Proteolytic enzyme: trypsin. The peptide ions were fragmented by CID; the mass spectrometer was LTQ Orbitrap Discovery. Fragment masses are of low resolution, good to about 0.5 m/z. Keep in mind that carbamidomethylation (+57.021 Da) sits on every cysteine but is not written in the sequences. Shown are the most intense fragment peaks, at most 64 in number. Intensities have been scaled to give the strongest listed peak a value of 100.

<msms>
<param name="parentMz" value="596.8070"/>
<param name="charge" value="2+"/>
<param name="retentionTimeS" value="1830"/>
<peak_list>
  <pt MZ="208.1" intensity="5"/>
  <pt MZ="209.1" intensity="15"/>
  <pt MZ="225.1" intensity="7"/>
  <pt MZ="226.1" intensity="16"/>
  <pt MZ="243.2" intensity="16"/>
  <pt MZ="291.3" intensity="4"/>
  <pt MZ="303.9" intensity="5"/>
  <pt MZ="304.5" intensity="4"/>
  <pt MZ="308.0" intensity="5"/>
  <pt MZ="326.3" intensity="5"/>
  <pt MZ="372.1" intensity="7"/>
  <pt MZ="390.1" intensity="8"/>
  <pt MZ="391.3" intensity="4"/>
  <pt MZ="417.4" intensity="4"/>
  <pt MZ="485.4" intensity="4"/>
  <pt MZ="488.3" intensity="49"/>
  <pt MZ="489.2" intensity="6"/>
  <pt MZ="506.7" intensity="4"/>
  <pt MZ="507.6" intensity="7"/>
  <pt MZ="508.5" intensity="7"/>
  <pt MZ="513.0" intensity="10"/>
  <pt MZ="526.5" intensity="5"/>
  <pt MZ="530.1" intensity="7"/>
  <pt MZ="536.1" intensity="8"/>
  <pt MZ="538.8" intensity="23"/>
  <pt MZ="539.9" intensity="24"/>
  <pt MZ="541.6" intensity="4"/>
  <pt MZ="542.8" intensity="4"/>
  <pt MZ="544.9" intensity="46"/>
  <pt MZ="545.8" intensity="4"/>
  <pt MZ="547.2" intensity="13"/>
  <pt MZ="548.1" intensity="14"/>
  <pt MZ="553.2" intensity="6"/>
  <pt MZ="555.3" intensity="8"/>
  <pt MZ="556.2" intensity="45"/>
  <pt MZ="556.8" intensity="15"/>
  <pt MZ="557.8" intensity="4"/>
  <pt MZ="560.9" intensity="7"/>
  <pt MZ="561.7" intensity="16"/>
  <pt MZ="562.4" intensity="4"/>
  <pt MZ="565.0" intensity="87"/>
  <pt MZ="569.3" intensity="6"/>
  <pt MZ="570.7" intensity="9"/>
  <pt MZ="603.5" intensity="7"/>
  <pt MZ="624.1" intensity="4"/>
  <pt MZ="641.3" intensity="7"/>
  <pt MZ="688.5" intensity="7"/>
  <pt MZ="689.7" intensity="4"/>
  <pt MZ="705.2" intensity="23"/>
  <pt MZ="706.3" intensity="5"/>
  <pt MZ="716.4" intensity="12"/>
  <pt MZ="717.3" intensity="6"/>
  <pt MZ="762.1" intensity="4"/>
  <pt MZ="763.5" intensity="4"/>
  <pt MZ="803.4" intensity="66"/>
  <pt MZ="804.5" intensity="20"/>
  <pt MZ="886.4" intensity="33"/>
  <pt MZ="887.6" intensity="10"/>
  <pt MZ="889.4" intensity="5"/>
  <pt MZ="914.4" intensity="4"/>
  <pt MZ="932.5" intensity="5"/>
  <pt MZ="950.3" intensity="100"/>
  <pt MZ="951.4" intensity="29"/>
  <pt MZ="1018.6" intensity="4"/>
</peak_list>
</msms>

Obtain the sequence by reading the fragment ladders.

The precursor, m/z 596.8070 with charge state 2+, has neutral mass 1191.599 Da.

Starting from water plus a proton (19.018), the y series reads from the C-terminus:
y2 303.9: +284.9 = a mass that would fit E + R, or V + W
y3 417.4: +113.5 = L/I
y4 488.3: +70.9 = A
y6 716.4: +228.1 = a mass that would fit D + L/I, or E + V, or M + P, or N + N
y7 803.4: +87.0 = S
y8 950.3: +146.9 = possibly F, or M(+15.99)
The whole peptide (MH+) lies 242.3 above the last y ion, matching a mass that would fit E + L/I, or K/Q + N

In the b series, reading runs from the N-terminus and begins at a proton (1.007):
b2 243.2: +242.2 = a mass that would fit E + L/I, or K/Q + N
b3 390.1: +146.9 = possibly F, or M(+15.99)
b ion 705.2: +315.1 = a mass that would fit E + W
b ion 889.4: +184.2 = a mass that would fit A + L/I, or P + S
b ion 1018.6: +129.2 = E
Beyond the last b ion, up to the whole peptide (MH+, less water): 156.0 = R

These singly charged ions give only part of the sequence: (242.2 Da)(146.9 Da)S(228.1 Da)ALER. L = Leu or Ile.

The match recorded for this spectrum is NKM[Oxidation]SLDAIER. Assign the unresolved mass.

NK accounts for the 242.2 gap (calc. 242.138).
M[Oxidation] accounts for the 146.9 gap (calc. 147.035).
LD accounts for the 228.1 gap (calc. 228.111).
Calculated mass 1191.592 Da; observed 1191.599 Da.

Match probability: 99%
Peak labels: y2 at 303.9, y3 at 417.4, y4 at 488.3, y6 at 716.4, y7 at 803.4, y8 at 950.3, y9(2+) at 539.9, b2 at 243.2, b3 at 390.1, b6 at 705.2, b8 at 889.4, b9 at 1018.6, y8-H2O at 932.5, b2-H2O at 225.1, b2-NH3 at 226.1, b3-H2O at 372.1, y4+i at 489.2, b6+i at 706.3, y6+i at 717.3, y7+i at 804.5, y8+i at 951.4